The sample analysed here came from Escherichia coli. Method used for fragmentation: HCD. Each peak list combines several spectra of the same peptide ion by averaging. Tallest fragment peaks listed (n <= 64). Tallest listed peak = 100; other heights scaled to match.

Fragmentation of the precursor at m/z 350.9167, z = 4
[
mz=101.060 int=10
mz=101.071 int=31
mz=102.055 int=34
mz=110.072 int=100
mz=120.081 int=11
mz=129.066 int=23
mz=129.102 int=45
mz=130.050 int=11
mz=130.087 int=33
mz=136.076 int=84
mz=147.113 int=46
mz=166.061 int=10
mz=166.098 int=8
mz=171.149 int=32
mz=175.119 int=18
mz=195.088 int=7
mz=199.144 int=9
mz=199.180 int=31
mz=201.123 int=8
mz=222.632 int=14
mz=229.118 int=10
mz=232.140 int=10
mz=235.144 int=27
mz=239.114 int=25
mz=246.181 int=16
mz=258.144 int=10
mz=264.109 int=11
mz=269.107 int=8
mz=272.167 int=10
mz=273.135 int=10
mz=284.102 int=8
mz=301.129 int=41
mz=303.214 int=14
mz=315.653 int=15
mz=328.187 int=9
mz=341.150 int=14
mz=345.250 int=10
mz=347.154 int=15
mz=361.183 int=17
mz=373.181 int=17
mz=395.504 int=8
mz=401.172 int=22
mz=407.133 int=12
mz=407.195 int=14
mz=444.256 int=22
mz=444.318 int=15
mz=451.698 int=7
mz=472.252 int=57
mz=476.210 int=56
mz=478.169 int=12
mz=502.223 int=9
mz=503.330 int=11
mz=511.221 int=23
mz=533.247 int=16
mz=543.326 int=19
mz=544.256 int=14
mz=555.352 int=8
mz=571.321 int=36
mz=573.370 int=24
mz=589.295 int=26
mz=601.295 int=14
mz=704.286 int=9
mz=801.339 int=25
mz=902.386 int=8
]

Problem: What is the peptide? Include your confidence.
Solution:
1. VVYHTPC[+57.0215]HMEK | 99%

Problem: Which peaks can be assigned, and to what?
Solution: imm H at 110.072 | imm Y at 136.076 | y1 at 147.113 | y1-H2O at 129.102 | imm E at 102.055 | y1-NH3 at 130.087 | a2 at 171.149 | y6 at 801.339 | y8-H2O 2+ at 511.221 | y6 2+ at 401.172 | y8 3+ at 347.154 | y3 at 407.195 | y4 at 544.256 | y2-H2O at 258.144 | b2 at 199.144 | y5 at 704.286 | y7 at 902.386 | y7 2+ at 451.698

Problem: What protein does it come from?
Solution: Anaerobic glycerol-3-phosphate dehydrogenase subunit C (glpC, P0A996), residues 293 to 303.